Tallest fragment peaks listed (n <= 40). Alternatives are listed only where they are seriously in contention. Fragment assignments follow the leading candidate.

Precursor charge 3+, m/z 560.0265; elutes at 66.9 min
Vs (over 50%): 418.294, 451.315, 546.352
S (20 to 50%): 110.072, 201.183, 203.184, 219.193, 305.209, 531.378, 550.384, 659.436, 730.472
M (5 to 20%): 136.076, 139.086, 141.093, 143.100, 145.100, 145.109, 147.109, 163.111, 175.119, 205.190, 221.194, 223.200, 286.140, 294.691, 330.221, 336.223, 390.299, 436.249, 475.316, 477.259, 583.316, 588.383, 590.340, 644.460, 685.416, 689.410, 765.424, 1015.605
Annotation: 451.315: y1, 550.384: y2, 418.294: b1, 475.316: b2, 546.352: b3, 659.436: b4, 730.472: b5, 1015.605: b8, 390.299: a1, 286.140: IGD internal, 305.209: intact tag
ID: (+304.21)-IGAIAIGDLVK(+304.21)
P(correct): 99%
Other candidates: n/a
Modifications: an iTRAQ 8-plex tag on the N-terminus and an iTRAQ 8-plex tag on K11
Calculated mass: 1677.0650 Da
Mass error: -4.4 ppm
Cleavages seen: 8 of 10
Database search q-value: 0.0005
Protein: T-complex protein 1 subunit beta (CCT2, P78371)
Position in protein: 30-40
Peptide ends: one end was not made by the enzyme
Residues the ladder does not order: I6-D8

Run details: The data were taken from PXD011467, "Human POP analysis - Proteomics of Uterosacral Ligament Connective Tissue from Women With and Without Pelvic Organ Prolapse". Taxon: Homo sapiens. The digesting enzyme was trypsin. Instrument for these spectra: Q Exactive.